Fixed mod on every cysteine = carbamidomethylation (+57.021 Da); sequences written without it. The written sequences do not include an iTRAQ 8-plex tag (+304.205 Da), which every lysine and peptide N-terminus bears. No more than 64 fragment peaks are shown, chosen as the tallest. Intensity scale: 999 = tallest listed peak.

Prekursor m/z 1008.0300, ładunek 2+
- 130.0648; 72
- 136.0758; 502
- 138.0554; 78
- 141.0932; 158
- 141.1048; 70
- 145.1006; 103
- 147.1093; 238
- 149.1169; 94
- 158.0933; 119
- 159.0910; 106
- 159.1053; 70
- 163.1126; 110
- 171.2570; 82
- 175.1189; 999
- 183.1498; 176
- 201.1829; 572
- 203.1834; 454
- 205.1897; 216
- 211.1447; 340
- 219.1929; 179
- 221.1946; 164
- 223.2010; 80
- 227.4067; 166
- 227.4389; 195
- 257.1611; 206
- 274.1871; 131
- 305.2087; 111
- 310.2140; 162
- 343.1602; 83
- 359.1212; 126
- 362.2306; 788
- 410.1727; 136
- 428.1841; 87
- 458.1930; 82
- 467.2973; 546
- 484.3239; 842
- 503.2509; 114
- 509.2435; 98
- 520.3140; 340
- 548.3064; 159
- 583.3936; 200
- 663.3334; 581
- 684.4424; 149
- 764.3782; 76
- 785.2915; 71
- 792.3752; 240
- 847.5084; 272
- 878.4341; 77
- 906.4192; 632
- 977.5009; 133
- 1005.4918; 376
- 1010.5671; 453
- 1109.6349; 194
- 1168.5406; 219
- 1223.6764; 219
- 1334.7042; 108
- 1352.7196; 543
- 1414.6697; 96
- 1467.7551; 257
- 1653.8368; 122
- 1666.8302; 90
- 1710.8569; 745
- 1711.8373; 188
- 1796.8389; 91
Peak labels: imm Y (136.0758), y1-NH3 (158.0933), imm W (159.0910), y1 (175.1189), internal-PL-CO (183.1498), internal-PL (211.1447), y2-NH3 (257.1611), y2 (274.1871), internal-VPL (310.2140), internal-ENV (343.1602), internal-DEN (359.1212), b1 (362.2306), internal-YYT-H2O (410.1727), internal-YYT (428.1841), y4-NH3 (467.2973), y4 (484.3239), a2 (520.3140), b2 (548.3064), y5 (583.3936), b3 (663.3334), y6 (684.4424), b4 (792.3752), y7 (847.5084), a5 (878.4341), b5 (906.4192), a6 (977.5009), b6 (1005.4918), y8 (1010.5671), y9 (1109.6349), b7 (1168.5406), y10 (1223.6764), y11-H2O (1334.7042), y11 (1352.7196), b9-H2O (1414.6697), y12 (1467.7551), y13 (1653.8368)
Proposed peptides:
#1 GWDENVYYTVPLVR, 99%
Mods: only the fixed ones
Calculated monoisotopic mass: 2014.0467 Da
Mass error: -0.6 ppm
Intensity explained: 69%
Cleavages seen: 12 of 13
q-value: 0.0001

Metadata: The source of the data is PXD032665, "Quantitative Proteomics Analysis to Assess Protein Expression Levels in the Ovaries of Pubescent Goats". Sample organism: Capra hircus. Conditions of this sample: strain: Anhui white goat; material: ovary; itraq mix: prepubertal and pubertal ovaries. The proteins had been digested by trypsin. Acquisition instrument: Q Exactive HF.